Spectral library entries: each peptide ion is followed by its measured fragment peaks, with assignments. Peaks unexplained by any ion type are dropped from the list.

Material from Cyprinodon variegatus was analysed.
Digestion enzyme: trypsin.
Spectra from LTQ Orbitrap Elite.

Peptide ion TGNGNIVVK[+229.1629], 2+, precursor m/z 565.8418
574.412|100% y3
475.344|93% y2
376.276|67% y1
230.170|66% cleaved tag
343.136|25% int(GNGN)
687.496|19% y4
427.157|14% b5-NH3
159.076|14% b2
273.120|9% b3
330.141|8% b4
Assignment confidence: confident